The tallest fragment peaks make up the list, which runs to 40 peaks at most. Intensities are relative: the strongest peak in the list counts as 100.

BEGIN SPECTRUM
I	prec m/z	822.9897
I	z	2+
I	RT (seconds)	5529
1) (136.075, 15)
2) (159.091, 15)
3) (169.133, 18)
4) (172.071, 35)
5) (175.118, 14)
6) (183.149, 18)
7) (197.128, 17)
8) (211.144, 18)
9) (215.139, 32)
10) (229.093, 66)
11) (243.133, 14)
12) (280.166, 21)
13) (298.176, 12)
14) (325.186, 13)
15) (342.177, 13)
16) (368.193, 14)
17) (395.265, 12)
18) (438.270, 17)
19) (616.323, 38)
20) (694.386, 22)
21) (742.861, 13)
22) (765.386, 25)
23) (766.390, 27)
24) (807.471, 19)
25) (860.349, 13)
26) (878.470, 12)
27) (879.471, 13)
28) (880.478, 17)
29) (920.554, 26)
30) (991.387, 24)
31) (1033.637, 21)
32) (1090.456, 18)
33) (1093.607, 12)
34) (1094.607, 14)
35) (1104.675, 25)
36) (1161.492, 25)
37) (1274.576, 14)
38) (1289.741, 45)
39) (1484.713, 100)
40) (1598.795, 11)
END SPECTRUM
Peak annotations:
- y1, 175.12
- a2, 215.14
- b2, 243.13
- y6, 694.39
- y7, 807.47
- y8, 920.55
- y9, 1033.64
- y10, 1104.68
Match: ELLGQALLLSLAFTR
How sure: 0.99
PTMs: none
Chemical formula: C76H129N19O21
Mass error: +2.3 ppm
Explained intensity: 19%
Cleavages seen: 7 of 14
Stretches of unproven order: E1-L2, L3-Q5, S10-T14

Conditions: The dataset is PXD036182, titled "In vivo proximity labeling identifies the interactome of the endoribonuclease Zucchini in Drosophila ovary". Species: Drosophila melanogaster. Experimental condition: material: ovary; genotype: transgenic Zucchini-TurboID; treatment: bait: Zucchini-TurboID; extract: streptavidin-enriched biotinylated peptides. The peptides come from proteins digested with trypsin. These are HCD spectra acquired on Orbitrap Eclipse.